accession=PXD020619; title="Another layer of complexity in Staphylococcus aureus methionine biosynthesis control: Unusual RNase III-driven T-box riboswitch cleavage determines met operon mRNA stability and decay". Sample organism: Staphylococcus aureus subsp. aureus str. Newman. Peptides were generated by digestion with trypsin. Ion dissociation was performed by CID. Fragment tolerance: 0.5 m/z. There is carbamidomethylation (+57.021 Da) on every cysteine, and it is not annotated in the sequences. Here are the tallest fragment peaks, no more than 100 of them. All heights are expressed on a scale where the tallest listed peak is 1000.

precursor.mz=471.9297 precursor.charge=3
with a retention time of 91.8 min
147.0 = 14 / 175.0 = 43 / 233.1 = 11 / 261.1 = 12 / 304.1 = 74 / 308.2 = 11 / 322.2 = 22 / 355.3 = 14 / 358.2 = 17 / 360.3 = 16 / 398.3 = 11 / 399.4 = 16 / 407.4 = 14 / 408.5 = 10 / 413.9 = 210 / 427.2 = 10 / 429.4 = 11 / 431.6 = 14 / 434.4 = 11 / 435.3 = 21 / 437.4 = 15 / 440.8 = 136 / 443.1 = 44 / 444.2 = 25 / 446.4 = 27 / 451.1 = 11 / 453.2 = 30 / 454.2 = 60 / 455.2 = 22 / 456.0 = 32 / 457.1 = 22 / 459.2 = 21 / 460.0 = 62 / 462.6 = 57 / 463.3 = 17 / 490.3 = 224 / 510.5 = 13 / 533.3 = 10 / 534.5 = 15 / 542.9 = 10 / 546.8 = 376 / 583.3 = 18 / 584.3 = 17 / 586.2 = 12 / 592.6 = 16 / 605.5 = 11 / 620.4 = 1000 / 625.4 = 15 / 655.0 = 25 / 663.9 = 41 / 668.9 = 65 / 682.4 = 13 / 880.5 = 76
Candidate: SSFLVPSLIEGHK, probability 0.99
Modified residues: none
Calculated monoisotopic mass: 1412.7664 Da
Precursor error: +0.6 ppm
Intensity explained: 73%
From protein: Putative hemin transport system permease protein HrtB (NWMN_0250, A0A0H3K6N2)
Observed mass: 1412.767 Da
Stretches of unproven order: P6-K13
Peak assignments: 175.0 = b2, 304.1 = b3-H2O, 322.2 = b3, 413.9 = y11+++, 435.3 = b4, 440.8 = y8++, 453.2 = y4-NH3, 490.3 = y9++, 546.8 = y10++, 620.4 = y11++, 655.0 = y12-H2O++, 663.9 = y12++, 880.5 = y8